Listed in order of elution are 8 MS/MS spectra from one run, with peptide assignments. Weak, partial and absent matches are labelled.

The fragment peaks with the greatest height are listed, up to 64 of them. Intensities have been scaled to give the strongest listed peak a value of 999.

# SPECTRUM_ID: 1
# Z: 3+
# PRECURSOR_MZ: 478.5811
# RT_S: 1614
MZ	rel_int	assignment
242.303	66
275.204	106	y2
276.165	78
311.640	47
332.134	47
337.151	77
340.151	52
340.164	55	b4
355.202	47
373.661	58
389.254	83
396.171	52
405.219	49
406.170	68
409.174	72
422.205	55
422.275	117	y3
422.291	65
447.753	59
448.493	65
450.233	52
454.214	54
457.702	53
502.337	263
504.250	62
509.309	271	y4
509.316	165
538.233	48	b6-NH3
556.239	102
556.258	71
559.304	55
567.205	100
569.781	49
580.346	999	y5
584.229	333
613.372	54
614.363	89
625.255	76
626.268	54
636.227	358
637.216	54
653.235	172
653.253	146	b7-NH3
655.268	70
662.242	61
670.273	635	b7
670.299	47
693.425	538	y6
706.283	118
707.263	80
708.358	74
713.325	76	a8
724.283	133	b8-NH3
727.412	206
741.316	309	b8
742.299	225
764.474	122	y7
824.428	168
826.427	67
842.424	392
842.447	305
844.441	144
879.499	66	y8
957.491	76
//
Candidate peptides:
* NAAT[Dehydrated]TNDAIASFKK: 0.40
* NAATT[Dehydrated]NDAIASFKK: 0.40
These differ only in where the modification sits.

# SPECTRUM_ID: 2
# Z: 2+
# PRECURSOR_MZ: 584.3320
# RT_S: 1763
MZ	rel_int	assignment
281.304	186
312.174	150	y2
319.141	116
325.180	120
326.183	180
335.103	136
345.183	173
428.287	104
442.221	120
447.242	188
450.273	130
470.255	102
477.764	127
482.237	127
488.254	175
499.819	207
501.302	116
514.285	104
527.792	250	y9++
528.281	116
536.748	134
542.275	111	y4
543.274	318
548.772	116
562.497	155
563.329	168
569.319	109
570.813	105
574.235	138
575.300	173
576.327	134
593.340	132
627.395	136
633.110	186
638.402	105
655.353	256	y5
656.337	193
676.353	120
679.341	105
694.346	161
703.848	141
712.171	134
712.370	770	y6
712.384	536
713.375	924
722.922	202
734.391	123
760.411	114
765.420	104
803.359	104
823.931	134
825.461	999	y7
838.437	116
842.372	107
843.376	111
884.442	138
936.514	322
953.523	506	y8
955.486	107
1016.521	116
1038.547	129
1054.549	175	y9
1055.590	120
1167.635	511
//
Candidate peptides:
* LTQLGLTEHR: 0.99

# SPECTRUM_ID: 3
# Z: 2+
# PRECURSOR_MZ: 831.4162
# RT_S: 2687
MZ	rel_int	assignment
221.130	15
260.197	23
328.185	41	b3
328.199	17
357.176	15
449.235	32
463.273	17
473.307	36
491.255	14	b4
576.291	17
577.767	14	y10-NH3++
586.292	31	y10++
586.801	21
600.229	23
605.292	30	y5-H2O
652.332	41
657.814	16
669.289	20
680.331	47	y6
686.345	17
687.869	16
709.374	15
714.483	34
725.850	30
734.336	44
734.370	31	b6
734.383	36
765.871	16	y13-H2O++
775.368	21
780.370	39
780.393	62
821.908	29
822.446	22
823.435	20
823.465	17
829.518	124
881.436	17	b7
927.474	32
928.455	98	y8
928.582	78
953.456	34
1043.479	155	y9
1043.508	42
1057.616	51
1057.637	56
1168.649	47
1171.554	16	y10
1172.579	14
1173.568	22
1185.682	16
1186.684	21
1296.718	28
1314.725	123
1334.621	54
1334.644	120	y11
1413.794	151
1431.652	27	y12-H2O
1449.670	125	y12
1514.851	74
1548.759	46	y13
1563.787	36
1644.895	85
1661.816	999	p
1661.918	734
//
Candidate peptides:
* LVDYKN[Deamidated]FTGSVFDR: 0.99

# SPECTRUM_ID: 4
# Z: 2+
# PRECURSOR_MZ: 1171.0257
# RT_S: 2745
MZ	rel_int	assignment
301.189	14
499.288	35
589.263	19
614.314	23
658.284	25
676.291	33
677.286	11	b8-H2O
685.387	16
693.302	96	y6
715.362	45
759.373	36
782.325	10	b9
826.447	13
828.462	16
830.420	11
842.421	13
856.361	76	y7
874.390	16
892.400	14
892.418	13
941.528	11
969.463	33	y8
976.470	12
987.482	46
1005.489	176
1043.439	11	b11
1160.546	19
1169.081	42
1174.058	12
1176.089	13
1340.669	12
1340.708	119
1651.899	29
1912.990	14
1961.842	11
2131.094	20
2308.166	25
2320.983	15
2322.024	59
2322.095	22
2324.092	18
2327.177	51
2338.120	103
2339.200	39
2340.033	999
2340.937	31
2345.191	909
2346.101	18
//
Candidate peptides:
* TGSFGSSASNFGSALIYTC[Carbamidomethyl]GNNK picked at isotope +1: 0.30
* TGSFGSSASN[Deamidated]FGSALIYTC[Carbamidomethyl]GNNK: 0.10
A deamidated peptide is hard to tell from a heavier isotope of the unmodified one.

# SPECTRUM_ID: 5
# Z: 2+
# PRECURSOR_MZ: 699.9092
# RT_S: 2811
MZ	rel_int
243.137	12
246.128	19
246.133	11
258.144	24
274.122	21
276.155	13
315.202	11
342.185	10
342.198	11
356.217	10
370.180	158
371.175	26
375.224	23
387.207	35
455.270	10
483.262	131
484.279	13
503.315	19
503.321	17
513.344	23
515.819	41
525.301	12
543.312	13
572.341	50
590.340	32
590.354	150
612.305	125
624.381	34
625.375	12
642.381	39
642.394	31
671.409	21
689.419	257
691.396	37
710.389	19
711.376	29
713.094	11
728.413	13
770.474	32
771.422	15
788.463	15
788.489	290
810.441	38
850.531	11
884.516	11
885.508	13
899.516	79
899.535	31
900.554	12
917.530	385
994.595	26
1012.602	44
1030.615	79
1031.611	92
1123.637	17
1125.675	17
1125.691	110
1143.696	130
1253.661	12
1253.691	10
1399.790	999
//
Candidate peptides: not identified

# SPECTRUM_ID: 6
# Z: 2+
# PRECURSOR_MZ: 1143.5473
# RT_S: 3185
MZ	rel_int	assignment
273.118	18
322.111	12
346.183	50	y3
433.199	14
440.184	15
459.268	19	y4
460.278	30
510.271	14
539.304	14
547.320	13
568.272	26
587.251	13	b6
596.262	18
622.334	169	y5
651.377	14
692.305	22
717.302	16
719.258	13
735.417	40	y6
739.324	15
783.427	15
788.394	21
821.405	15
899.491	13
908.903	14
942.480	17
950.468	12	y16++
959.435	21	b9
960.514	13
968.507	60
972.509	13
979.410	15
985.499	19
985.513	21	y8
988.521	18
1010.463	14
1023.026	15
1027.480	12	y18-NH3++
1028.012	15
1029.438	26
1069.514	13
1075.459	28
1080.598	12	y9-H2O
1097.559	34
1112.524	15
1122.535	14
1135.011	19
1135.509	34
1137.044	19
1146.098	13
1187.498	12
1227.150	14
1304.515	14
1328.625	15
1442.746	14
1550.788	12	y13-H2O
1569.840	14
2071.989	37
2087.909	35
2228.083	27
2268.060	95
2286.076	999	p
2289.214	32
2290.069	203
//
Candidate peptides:
* NTNGQ[Deamidated]AMQIDNLSYIYLGNR: 0.30
* NTN[Deamidated]GQAMQIDNLSYIYLGNR: 0.30
* N[Deamidated]TNGQAMQIDNLSYIYLGNR: 0.10
* NTNGQAMQ[Deamidated]IDNLSYIYLGNR: 0.10
These differ only in where the modification sits.

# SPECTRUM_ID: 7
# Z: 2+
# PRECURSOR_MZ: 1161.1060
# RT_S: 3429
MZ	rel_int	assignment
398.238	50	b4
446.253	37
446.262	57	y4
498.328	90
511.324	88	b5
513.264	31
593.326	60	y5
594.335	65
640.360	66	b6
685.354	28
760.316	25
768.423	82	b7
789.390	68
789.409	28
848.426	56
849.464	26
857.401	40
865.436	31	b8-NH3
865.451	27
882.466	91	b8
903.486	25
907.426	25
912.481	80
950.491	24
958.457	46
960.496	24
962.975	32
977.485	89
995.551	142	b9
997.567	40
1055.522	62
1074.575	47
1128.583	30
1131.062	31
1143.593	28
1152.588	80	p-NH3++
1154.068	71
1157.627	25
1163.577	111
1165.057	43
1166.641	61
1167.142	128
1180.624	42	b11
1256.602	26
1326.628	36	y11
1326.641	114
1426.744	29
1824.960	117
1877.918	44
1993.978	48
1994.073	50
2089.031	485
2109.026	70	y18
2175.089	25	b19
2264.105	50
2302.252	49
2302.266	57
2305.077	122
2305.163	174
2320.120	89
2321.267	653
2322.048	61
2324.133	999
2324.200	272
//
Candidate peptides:
* VLNALQ[Deamidated]QNIANYEQQFGEIK: 0.90
* VLNALQQ[Deamidated]NIANYEQQFGEIK: 0.05
These differ only in where the modification sits.

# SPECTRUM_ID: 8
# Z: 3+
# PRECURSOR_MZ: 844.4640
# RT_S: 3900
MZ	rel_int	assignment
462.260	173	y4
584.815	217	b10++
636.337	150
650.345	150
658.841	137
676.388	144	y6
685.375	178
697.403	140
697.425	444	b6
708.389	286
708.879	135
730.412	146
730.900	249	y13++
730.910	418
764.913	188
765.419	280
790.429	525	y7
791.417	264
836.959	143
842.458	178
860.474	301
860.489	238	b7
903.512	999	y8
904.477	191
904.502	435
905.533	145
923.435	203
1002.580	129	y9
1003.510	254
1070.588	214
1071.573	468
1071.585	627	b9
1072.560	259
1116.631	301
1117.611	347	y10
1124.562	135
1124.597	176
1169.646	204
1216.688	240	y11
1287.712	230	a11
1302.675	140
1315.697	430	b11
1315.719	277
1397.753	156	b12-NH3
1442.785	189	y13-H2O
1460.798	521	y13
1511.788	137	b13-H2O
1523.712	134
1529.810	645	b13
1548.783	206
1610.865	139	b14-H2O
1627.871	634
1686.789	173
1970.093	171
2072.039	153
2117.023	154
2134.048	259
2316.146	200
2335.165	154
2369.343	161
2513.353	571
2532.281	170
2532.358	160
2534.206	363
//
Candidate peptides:
* KEVINLYPNPFVN[Deamidated]VINITDISK: 0.90
* KEVINLYPNPFVNVIN[Deamidated]ITDISK: 0.05
These differ only in where the modification sits.

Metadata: Sample: Chryseobacterium nematophagum. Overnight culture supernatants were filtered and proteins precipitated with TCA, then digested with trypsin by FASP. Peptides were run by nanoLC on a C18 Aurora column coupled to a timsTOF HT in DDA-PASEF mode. Sample conditions: material: culture supernatant (secreted proteins); genotype: wild type; time: overnight culture; extract: TCA precipitation. Digestion protease: trypsin. The peptides were measured on timsTOF HT.